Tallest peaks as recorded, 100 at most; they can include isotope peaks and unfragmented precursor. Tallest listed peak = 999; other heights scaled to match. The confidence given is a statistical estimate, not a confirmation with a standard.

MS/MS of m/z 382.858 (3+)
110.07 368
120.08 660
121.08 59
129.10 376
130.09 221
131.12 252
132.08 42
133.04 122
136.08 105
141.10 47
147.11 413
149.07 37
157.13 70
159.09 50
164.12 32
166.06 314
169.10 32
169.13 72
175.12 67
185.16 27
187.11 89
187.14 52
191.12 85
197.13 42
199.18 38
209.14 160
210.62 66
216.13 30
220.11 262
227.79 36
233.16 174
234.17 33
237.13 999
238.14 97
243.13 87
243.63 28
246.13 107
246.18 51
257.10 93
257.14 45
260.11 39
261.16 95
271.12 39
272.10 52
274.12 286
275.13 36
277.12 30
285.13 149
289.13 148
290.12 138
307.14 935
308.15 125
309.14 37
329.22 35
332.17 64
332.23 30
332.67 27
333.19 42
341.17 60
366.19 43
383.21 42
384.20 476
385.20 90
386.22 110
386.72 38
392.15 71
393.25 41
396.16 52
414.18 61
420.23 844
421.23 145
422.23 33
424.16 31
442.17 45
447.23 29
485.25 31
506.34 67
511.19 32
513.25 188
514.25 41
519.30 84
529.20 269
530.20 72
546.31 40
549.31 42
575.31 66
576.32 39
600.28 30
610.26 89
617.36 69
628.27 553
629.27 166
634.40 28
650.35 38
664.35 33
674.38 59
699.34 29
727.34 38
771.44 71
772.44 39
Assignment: VHFEDVLC(cam)K
Est. probability: 99%
Competing matches: n/a
Calculated monoisotopic mass: 1145.5539 Da
Explained intensity: 65%
Cleavages seen: 6 of 8
Species: Mus musculus
Observed mass: 1145.552 Da
Interpreted peaks: 147.11: y1 | 307.14: y2 | 420.23: y3 | 210.62: y3²⁺ | 519.30: y4 | 237.13: b2 | 513.25: b4 | 628.27: b5 | 727.34: b6 | 129.10: y1-H2O | 130.09: y1-NH3 | 289.13: y2-H2O | 290.12: y2-NH3 | 366.19: b3-H2O | 610.26: b5-H2O | 209.14: a2 | 485.25: a4 | 600.28: a5 | 699.34: a6 | 246.13: internal LC(cam)-CO | 274.12: internal LC(cam) | 277.12: internal FE | 285.13: internal HF | 392.15: internal FED | 396.16: internal HFE-H2O | 414.18: internal HFE | 529.20: internal HFED | 110.07: imm H | 120.08: imm F | 133.04: imm C(cam) | 121.08: imm F iso1 | 238.14: b2 iso1 | 275.13: internal LC(cam) iso1 | 308.15: y2 iso1 | 421.23: y3 iso1 | 514.25: b4 iso1 | 629.27: b5 iso1

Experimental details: Species of origin: Mus musculus. Digestion protease: trypsin. Fragmentation by HCD; spectra measured on Orbitrap Exploris 480.